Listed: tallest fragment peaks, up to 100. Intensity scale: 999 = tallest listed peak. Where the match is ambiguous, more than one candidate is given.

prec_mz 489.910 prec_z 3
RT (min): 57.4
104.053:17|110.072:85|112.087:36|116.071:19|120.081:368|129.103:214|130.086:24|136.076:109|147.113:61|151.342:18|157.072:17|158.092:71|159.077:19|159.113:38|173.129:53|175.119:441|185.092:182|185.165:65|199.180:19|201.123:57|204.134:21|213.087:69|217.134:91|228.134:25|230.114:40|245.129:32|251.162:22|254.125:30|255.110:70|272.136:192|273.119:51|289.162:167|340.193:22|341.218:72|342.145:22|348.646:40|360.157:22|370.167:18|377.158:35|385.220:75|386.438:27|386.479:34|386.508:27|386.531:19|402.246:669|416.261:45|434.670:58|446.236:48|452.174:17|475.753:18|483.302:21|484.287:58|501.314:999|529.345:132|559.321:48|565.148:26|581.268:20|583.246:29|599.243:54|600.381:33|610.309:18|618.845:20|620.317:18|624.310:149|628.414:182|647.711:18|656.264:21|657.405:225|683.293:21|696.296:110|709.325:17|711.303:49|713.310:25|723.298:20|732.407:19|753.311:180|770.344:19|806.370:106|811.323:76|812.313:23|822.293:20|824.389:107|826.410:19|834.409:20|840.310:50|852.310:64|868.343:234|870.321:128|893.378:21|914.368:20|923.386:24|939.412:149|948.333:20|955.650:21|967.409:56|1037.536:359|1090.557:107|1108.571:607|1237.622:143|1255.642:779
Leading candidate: DPFASVGDGVVLNR and a sodium ion in place of a proton (+21.982 Da), position not fixed by the fragments
Estimated confidence: 0.90
Close rivals: none close
Protein: Arginine deiminase (arcA, A0AAE6IX00) | Residues: 162-175
Peaks accounted for:
R-NH3 immonium 112.087
F immonium 120.081
y1-NH3 158.092
int AS 159.077
y1 175.119
a2 185.092
b2 213.087
int PF-CO 217.134
int LN 228.134
int PF 245.129
y4++ 251.162
y2-NH3 272.136
y2 289.162
b3-H2O 342.145
b3 360.157
y3-NH3 385.220
y3 402.246
y9++ 475.753
y4-H2O 483.302
y4-NH3 484.287
y4 501.314
y5 600.381
y6 657.405
b8 811.323
y8-NH3 834.409
b9 868.343
a10 939.412
b10 967.409
y10 1037.536
y11-H2O 1090.557
y11 1108.571
y12-H2O 1237.622
y12 1255.642

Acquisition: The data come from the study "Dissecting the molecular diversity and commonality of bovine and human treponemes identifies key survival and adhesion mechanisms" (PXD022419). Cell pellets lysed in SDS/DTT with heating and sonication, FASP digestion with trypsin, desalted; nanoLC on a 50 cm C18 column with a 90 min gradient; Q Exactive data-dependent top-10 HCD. Conditions of this sample: organism: Treponema phagedenis; material: cell pellet. Cleavage enzyme: trypsin. Data were collected on Q Exactive.